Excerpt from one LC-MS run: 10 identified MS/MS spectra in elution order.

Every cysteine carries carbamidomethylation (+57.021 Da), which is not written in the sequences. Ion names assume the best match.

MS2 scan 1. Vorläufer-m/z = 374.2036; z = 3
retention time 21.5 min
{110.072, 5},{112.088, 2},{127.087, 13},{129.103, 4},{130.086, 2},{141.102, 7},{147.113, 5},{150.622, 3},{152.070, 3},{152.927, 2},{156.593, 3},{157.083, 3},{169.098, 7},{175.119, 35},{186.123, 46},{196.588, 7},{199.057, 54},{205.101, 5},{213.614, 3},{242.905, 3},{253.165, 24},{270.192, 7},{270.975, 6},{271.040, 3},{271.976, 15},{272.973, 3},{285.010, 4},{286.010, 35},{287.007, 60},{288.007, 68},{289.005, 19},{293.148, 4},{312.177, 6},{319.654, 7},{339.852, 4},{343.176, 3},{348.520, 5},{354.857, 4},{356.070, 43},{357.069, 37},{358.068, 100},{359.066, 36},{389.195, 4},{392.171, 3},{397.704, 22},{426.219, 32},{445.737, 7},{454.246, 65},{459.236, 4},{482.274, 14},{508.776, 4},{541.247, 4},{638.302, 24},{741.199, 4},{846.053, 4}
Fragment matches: [(454.246, "y7^2"), (186.123, "a2"), (175.119, "y1"), (426.219, "y3"), (638.302, "y5"), (397.704, "y6^2"), (482.274, "LRPD internal"), (445.737, "y7-NH3^2"), (319.654, "y5^2"), (312.177, "y2"), (110.072, "imm(H)"), (205.101, "y3-NH3^2"), (541.247, "y4"), (156.593, "y2^2"), (213.614, "y3^2"), (112.088, "imm(R-NH3)")]
Top hit: NVLRPDNHR, almost certain
Bond coverage: 7 of 8; Order not fixed by the main ion series: N1-V2

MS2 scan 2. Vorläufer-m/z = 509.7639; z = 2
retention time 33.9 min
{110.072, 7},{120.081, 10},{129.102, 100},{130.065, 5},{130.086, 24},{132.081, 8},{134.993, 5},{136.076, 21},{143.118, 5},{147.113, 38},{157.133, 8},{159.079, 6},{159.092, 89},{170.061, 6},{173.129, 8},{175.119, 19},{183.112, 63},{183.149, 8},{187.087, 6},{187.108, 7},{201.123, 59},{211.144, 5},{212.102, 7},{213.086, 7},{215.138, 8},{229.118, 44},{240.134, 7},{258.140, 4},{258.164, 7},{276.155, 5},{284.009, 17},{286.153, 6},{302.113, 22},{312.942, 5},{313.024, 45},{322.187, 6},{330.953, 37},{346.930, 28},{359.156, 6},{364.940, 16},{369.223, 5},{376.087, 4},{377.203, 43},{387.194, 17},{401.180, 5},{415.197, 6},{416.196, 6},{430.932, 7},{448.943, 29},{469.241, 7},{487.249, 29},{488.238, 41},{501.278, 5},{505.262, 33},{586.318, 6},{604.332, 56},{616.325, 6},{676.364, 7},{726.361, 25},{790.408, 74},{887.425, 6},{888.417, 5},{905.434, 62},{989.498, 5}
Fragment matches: [(129.102, "y1-H2O"), (159.092, "imm(W)"), (790.408, "y6"), (905.434, "y7"), (201.123, "a2"), (604.332, "y5"), (229.118, "b2"), (377.203, "y3"), (488.238, "y4-NH3"), (147.113, "y1"), (505.262, "y4"), (487.249, "y4-H2O"), (130.086, "y1-NH3"), (302.113, "DW internal"), (387.194, "y6-NH3^2"), (286.153, "WV internal"), (359.156, "QTE internal"), (586.318, "y5-H2O"), (887.425, "y7-H2O"), (415.197, "b3"), (276.155, "y2"), (888.417, "y7-NH3"), (401.180, "DWV internal")]
Top hit: IDWVQTEK, almost certain
Bond coverage: 7 of 7; Order not fixed by the main ion series: none

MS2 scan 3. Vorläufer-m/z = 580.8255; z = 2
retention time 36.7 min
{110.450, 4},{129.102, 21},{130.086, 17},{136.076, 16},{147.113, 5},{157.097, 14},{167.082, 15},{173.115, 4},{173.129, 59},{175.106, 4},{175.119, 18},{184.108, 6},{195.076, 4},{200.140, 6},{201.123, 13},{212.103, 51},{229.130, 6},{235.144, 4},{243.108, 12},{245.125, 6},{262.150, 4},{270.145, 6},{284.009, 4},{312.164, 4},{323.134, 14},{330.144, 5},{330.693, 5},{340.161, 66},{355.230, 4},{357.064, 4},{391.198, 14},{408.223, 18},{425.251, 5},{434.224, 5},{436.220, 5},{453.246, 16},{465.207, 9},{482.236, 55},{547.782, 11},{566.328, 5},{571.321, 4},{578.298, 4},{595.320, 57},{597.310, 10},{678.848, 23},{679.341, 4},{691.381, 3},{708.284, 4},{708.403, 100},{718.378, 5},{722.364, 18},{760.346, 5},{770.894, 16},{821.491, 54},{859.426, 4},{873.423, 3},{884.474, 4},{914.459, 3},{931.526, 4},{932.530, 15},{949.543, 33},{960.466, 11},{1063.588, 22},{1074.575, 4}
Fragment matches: [(708.403, "y6"), (340.161, "b3"), (595.320, "y5"), (482.236, "y4"), (821.491, "y7"), (212.103, "b2"), (949.543, "y8"), (1063.588, "y9"), (175.119, "y1"), (136.076, "imm(Y)"), (453.246, "b4"), (323.134, "b3-NH3"), (243.108, "NQ internal"), (465.207, "y4-NH3"), (184.108, "a2"), (245.125, "y2-NH3"), (436.220, "b4-NH3"), (566.328, "b5"), (425.251, "a4"), (312.164, "a3"), (195.076, "b2-NH3"), (262.150, "y2"), (578.298, "y5-NH3"), (691.381, "y6-NH3")]
Top hit: PNQILIGYSR, almost certain
Bond coverage: 8 of 9; Order not fixed by the main ion series: G7-Y8

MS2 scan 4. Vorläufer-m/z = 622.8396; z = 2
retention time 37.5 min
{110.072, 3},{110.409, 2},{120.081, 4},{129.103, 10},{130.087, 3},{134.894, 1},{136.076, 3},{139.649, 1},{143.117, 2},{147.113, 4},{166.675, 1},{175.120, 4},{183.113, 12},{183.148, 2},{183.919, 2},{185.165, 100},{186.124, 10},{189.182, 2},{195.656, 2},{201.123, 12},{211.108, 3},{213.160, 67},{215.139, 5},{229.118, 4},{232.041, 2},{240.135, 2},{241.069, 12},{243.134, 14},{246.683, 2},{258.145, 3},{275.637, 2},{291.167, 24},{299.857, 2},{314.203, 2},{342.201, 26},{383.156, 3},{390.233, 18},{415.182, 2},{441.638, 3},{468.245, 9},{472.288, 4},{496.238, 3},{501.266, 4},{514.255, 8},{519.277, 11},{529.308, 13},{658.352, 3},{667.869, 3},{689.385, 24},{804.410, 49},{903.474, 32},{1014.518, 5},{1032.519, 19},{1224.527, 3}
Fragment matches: [(185.165, "a2"), (213.160, "b2"), (804.410, "y8"), (903.474, "y9"), (342.201, "b3"), (689.385, "y7"), (291.167, "y3"), (1032.519, "y10"), (390.233, "y4"), (243.134, "LE internal"), (201.123, "EV-CO internal"), (519.277, "y5"), (129.103, "y1-H2O"), (186.124, "y2-H2O"), (1014.518, "y10-H2O"), (215.139, "LE-CO internal"), (501.266, "y5-H2O"), (229.118, "EV internal"), (147.113, "y1"), (130.087, "y1-NH3"), (211.108, "EV-H2O internal"), (415.182, "N[+0.9840]GIE internal"), (314.203, "a3")]
Top hit: VLEVN[+0.9840]GIEVSGK, almost certain
Bond coverage: 8 of 11; Order not fixed by the main ion series: V1-L2, G6-I7, S10-G11

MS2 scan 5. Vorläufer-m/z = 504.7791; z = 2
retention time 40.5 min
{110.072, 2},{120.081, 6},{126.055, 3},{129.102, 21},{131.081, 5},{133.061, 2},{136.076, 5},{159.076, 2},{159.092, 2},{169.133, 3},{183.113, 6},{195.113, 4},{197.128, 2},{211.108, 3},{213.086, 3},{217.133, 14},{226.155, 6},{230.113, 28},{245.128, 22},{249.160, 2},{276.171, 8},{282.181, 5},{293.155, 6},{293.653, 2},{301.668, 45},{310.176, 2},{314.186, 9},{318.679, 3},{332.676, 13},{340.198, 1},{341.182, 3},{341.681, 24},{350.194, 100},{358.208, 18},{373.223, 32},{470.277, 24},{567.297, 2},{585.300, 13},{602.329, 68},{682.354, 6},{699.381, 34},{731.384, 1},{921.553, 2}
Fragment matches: [(350.194, "y6^2"), (602.329, "y5"), (301.668, "y5^2"), (699.381, "y6"), (373.223, "PFK internal"), (230.113, "y2"), (341.681, "y6-NH3^2"), (470.277, "PPFK internal"), (245.128, "PF internal"), (358.208, "y3"), (217.133, "PF-CO internal"), (585.300, "y5-NH3"), (276.171, "FK internal"), (120.081, "imm(F)"), (682.354, "y6-NH3"), (183.113, "a2"), (226.155, "KP internal"), (282.181, "a3"), (195.113, "PP internal"), (341.182, "y3-NH3"), (213.086, "y2-NH3"), (211.108, "b2"), (169.133, "VP-CO internal"), (310.176, "b3"), (133.061, "y1"), (197.128, "VP internal"), (340.198, "y3-H2O")]
Top hit: [-17.0265]-QVVPPFKPN, almost certain
Bond coverage: 6 of 8; Order not fixed by the main ion series: Q1-V2, P5-F6

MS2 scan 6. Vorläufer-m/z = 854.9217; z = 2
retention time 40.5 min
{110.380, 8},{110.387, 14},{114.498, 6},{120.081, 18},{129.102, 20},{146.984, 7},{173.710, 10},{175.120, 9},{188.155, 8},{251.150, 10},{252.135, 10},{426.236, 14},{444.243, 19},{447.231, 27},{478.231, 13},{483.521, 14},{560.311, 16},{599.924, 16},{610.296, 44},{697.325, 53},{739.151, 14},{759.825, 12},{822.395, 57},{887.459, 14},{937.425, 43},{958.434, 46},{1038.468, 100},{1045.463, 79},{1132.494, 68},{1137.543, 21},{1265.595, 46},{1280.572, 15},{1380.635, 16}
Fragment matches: [(1038.468, "y9"), (1132.494, "b10-NH3"), (822.395, "y7"), (1265.595, "y11"), (937.425, "y8"), (447.231, "y4"), (1137.543, "y10"), (444.243, "b4"), (560.311, "y5"), (1380.635, "y12"), (426.236, "b4-H2O"), (887.459, "b8"), (175.120, "y1")]
Top hit: KSLDQVTDMMIANSR, almost certain
Bond coverage: 9 of 14; Order not fixed by the main ion series: K1-L3, A12-S14

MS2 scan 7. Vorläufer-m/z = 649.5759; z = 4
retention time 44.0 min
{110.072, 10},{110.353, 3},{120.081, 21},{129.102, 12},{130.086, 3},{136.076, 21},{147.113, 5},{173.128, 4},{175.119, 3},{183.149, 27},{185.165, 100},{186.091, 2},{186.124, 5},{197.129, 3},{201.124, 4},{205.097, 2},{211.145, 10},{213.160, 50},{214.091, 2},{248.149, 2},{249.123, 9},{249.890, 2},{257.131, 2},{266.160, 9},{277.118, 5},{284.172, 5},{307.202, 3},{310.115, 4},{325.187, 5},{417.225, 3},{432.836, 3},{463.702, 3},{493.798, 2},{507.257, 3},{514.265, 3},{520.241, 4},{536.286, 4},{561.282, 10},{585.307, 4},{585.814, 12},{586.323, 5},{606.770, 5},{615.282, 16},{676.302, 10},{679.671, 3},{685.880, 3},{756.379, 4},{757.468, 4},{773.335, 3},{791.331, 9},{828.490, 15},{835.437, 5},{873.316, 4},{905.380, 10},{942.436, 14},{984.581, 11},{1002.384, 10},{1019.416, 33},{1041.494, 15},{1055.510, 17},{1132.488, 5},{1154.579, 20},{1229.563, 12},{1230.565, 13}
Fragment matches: [(185.165, "a2"), (213.160, "b2"), (1019.416, "y8"), (183.149, "LP-CO internal"), (136.076, "imm(Y)"), (615.282, "y10^2"), (1230.565, "y10 iso1"), (1229.563, "y10"), (129.102, "y1-H2O"), (676.302, "y5"), (905.380, "y7"), (211.145, "LP internal"), (110.072, "imm(H)"), (561.282, "y4"), (1002.384, "y8-NH3"), (266.160, "y2-H2O"), (791.331, "y6"), (325.187, "PIN internal"), (606.770, "y10-NH3^2"), (147.113, "y1"), (284.172, "y2"), (310.115, "HGD internal"), (130.086, "y1-NH3")]
Top hit: VLVGYADIHGDLLPINNDDNYHK, highly likely
Bond coverage: 9 of 22; Order not fixed by the main ion series: V1-L2, V3-L13, P14-I15, N20-Y21

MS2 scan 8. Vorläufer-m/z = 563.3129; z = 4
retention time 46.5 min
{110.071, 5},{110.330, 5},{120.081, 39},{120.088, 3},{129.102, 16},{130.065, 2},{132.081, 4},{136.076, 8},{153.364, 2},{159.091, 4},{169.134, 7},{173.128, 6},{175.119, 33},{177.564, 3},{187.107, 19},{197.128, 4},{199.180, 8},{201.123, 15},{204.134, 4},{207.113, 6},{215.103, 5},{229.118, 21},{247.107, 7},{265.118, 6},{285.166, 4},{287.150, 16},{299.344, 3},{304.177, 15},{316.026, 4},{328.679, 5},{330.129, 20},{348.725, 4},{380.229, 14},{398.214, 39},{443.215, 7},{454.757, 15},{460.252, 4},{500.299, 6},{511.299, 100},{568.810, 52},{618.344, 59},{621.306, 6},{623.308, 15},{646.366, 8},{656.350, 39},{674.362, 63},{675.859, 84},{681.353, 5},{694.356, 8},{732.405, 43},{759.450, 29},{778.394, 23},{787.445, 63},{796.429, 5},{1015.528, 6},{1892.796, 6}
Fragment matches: [(511.299, "y8^2"), (675.859, "y11^2"), (674.362, "b6"), (787.445, "b7"), (618.344, "y10^2"), (568.810, "y9^2"), (732.405, "y12^2"), (120.081, "imm(F)"), (398.214, "y6^2"), (656.350, "b6-H2O"), (175.119, "y1"), (759.450, "a7"), (778.394, "y6-NH3"), (229.118, "ID internal"), (330.129, "DVD internal"), (187.107, "VS internal"), (287.150, "b2-NH3"), (304.177, "b2"), (201.123, "SI internal"), (454.757, "y7^2"), (646.366, "a6"), (443.215, "IDVD internal"), (169.134, "PV-CO internal"), (621.306, "PETHR internal"), (500.299, "b4"), (173.128, "SI-CO internal"), (110.071, "imm(H)"), (328.679, "b6-H2O^2"), (215.103, "DV internal"), (285.166, "y4^2"), (197.128, "PV internal")]
Top hit: FRPVSSIIDVDILPETHRR, almost certain
Bond coverage: 12 of 18; Order not fixed by the main ion series: F1-R2, P3-V4, P14-E15, T16-R18

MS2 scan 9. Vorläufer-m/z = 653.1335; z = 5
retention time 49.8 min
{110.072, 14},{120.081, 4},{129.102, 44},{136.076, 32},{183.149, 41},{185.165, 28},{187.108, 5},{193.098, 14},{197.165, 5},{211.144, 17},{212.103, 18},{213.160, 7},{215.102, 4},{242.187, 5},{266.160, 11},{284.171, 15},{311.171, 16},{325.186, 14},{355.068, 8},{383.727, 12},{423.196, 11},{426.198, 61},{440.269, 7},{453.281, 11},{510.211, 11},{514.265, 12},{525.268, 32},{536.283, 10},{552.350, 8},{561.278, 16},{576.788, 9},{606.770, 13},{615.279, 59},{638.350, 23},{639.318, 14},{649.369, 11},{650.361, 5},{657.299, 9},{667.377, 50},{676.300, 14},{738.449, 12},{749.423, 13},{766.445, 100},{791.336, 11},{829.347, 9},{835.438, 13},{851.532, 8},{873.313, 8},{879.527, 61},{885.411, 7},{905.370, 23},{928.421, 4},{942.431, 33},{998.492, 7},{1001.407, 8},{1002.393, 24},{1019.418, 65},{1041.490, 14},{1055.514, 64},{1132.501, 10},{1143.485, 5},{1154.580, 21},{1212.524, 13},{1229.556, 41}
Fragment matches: [(766.445, "b7"), (1019.418, "y8"), (426.198, "PNVD internal"), (879.527, "b8"), (615.279, "y10^2"), (667.377, "b6"), (129.102, "y1-H2O"), (183.149, "IP-CO internal"), (1229.556, "y10"), (525.268, "PNVDV internal"), (136.076, "imm(Y)"), (185.165, "VL-CO internal"), (1002.393, "y8-NH3"), (905.370, "y7"), (638.350, "PNVDVL internal"), (212.103, "PN internal"), (211.144, "IP internal"), (561.278, "y4"), (311.171, "PNV internal"), (284.171, "y2"), (110.072, "imm(H)"), (676.300, "y5"), (325.186, "b6-H2O^2"), (1212.524, "y10-NH3"), (606.770, "y10-NH3^2"), (749.423, "b14^2"), (738.449, "a7"), (383.727, "b7^2"), (510.211, "y8^2"), (791.336, "y6"), (266.160, "y2-H2O"), (423.196, "DIHG internal"), (453.281, "b4"), (649.369, "b6-H2O"), (1132.501, "y9"), (552.350, "b5"), (1001.407, "y8-H2O"), (851.532, "a8"), (213.160, "VL internal"), (440.269, "b8^2"), (242.187, "b2"), (187.108, "VD-CO internal"), (215.102, "VD internal")]
Top hit: KIPNVDVLVGYADIHGDLLPINNDDNYHK, almost certain
Bond coverage: 15 of 28; Order not fixed by the main ion series: K1-I2, P3-N4, V9-I14, H15-L19, N26-Y27, H28-K29

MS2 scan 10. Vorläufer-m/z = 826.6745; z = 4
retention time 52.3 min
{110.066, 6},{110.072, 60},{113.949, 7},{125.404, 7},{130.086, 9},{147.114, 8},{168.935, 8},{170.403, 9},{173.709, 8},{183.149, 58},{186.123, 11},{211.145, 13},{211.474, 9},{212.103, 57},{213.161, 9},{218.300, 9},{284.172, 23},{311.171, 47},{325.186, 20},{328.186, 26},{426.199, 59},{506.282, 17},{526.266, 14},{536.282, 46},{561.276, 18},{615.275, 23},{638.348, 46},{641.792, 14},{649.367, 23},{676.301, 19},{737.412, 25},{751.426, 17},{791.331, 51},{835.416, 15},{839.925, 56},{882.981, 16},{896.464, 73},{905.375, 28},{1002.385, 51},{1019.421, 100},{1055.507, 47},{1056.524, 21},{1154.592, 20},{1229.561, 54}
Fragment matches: [(1019.421, "y8"), (110.072, "imm(H)"), (426.199, "PNVD internal"), (1229.561, "y10"), (1002.385, "y8-NH3"), (791.331, "y6"), (311.171, "PNV internal"), (638.348, "PNVDVL internal"), (905.375, "y7"), (328.186, "DVL internal"), (284.172, "y2"), (615.275, "y10^2"), (325.186, "IPN internal"), (676.301, "y5"), (561.276, "y4"), (130.086, "y1-NH3"), (147.114, "y1")]
Top hit: [+42.0106]-KIPNVDVLVGYADIHGDLLPINNDDNYHK, highly likely
Bond coverage: 8 of 28; Order not fixed by the main ion series: K1-L19, P20-I21, N26-Y27

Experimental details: The material is from Homo sapiens. Fragmentation used: HCD.